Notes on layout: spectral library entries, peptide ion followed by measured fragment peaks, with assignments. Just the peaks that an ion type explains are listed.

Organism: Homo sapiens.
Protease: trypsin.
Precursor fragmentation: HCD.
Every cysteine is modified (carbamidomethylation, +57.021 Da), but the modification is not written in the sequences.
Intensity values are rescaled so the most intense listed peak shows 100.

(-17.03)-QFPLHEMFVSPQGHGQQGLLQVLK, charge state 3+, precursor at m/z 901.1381
[260.197, 77] [y2]
[356.160, 38] [b3]
[359.263, 35] [y3]
[578.309, 55] [a5]
[606.303, 95] [b5]
[639.373, 24] [y12++]
[735.344, 100] [b6]
[751.926, 71] [y14++]
[752.426, 73] [y14++ iso1]
[795.442, 67] [y15++]
[815.100, 49] [y22+++]
[866.385, 62] [b7]
[895.467, 51] [precursor-NH3+++]
[918.515, 25] [y17++]
[919.011, 37] [y17++ iso1]
[966.453, 27] [b17++]
[984.031, 43] [y18++]
[994.958, 45] [b18++]
[1013.456, 76] [b8]
[1048.554, 49] [y19++]
[1051.499, 71] [b19++]
[1083.657, 85] [y10]
[1108.046, 45] [b20++]
[1112.523, 81] [b9]
[1117.076, 32] [y20++]
[1172.071, 66] [b21++]
[1181.538, 39] [b10-H2O]
[1199.556, 65] [b10]
[1221.606, 27] [b22++]
[1277.733, 26] [y12]
[1481.696, 30] [b13]
ID confidence: high, 99%